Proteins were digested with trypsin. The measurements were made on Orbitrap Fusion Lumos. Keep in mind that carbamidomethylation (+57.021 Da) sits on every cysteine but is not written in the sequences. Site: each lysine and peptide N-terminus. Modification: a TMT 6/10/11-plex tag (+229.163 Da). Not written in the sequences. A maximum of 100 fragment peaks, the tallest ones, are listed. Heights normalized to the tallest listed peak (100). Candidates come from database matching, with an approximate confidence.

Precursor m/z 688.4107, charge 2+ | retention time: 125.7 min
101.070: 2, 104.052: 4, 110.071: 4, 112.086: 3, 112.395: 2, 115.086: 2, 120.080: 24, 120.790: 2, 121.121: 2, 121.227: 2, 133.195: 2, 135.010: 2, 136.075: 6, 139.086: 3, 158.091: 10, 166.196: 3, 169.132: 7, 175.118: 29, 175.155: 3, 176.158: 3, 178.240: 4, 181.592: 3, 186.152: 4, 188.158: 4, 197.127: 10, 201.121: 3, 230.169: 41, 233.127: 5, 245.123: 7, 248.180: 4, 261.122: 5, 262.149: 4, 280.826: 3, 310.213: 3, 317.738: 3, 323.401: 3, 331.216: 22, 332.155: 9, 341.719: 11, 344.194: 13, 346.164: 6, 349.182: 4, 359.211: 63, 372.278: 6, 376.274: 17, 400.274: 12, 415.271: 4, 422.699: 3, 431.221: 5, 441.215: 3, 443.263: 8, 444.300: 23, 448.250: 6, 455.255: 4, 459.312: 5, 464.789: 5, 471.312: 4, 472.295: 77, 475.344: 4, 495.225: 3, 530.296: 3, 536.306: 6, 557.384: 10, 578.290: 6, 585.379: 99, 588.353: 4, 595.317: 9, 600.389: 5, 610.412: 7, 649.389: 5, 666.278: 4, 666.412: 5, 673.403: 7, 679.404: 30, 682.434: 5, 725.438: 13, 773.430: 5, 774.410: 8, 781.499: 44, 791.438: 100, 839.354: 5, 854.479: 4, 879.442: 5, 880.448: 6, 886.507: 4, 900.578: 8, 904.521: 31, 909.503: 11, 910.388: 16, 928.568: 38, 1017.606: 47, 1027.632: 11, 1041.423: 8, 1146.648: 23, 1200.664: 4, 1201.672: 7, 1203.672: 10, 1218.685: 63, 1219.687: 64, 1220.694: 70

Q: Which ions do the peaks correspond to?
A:
* 175.118 = y1 +R
* 262.149 = y2 +S
* 349.182 = y3 +S
* 448.250 = y4 +V
* 595.317 = y5 +F
* 791.438 = y7 +PV
* 904.521 = y8 +I
* 1017.606 = y9 +I
* 359.211 = b1 +E
* 472.295 = b2 +I
* 585.379 = b3 +I
* 682.434 = b4 +P
* 781.499 = b5 +V
* 928.568 = b6 +F
* 1027.632 = b7 +V
* 158.091 = y1-NH3
* 245.123 = y2-NH3
* 332.155 = y3-NH3
* 431.221 = y4-NH3
* 578.290 = y5-NH3
* 773.430 = y7-H2O
* 774.410 = y7-NH3
* 886.507 = y8-H2O
* 331.216 = a1
* 444.300 = a2
* 557.384 = a3
* 900.578 = a6
* 679.404 = prec-H2O++
* 169.132 = int PV-CO
* 197.127 = int PV
* 310.213 = int IPV
* 344.194 = int PVF
* 443.263 = int PVFV
* 530.296 = int PVFVS
* 112.086 = imm R-NH3
* 120.080 = imm F
* 230.169 = intact tag

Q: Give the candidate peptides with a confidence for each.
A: EIIPVFVSSR (0.99)
Likely also present: DYNCGAMLPYICK (3+), giving y1 376.274, y2 536.306, y3 649.389, b5 839.354, y5 909.503, b6 910.388, b7 1041.423